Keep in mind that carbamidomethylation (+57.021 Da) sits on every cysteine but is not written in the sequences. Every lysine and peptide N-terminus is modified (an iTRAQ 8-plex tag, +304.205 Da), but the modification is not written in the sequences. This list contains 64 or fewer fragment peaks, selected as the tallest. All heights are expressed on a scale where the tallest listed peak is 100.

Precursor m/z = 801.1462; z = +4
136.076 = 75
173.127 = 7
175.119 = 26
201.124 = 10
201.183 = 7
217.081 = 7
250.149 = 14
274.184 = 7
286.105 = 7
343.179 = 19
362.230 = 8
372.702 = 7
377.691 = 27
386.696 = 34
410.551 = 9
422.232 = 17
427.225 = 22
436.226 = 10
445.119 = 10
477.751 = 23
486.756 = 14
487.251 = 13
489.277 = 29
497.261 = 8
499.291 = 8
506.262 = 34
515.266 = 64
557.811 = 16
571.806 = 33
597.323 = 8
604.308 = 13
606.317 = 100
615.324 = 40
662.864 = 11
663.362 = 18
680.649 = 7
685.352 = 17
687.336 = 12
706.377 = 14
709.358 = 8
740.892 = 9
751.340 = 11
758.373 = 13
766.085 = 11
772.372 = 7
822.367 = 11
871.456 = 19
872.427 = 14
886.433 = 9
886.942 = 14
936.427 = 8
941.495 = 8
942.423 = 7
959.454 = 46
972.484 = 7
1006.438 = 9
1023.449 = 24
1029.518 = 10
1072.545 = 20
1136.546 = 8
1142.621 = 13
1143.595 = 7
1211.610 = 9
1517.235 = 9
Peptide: GHADSVTGLSLSSEGSYLLSNAM[Oxidation]DNTVR, probability 99%
Modifications: oxidation on M23; Elemental formula: C126[13C]7H217N38[15N]O50S; Theoretical neutral mass: 3200.5562 Da; Intensity explained: 86%; Residues the ladder does not order: A3-D4, L11-L18, N25-T26
Fragment ions: [(136.076, "imm Y"), (173.127, "internal VT-28"), (175.119, "y1"), (201.124, "internal VT"), (217.081, "internal SE"), (250.149, "b2^2+"), (274.184, "y2"), (343.179, "b4^2+"), (362.230, "b1"), (377.691, "b5-18^2+"), (386.696, "b5^2+"), (427.225, "b6-18^2+"), (436.226, "b6^2+"), (477.751, "b7-18^2+"), (486.756, "b7^2+"), (487.251, "b7^2+ isotope"), (489.277, "y4"), (499.291, "b2"), (506.262, "b8-18^2+"), (515.266, "b8^2+"), (571.806, "b9^2+"), (604.308, "y5"), (606.317, "b10-18^2+"), (615.324, "b10^2+"), (662.864, "b11-18^2+"), (663.362, "b11-18^2+ isotope"), (685.352, "b4"), (687.336, "y6-64"), (706.377, "b12-18^2+"), (751.340, "y6"), (758.373, "y7-64"), (772.372, "b5"), (822.367, "y7"), (871.456, "b6"), (872.427, "y8-64"), (886.433, "b16-18^2+"), (886.942, "b16-18^2+ isotope"), (936.427, "y8"), (959.454, "y9-64"), (972.484, "b7"), (1006.438, "y9-17"), (1023.449, "y9"), (1029.518, "b8"), (1072.545, "y10-64"), (1136.546, "y10"), (1142.621, "b9"), (1211.610, "b10-18")]

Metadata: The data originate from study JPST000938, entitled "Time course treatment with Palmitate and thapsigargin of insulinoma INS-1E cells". Organism: Rattus rattus. Experimental condition: material: INS-1E insulinoma cells; strain: INS-1E. The enzyme used for digestion was trypsin. Acquisition: HCD on LTQ Orbitrap Velos.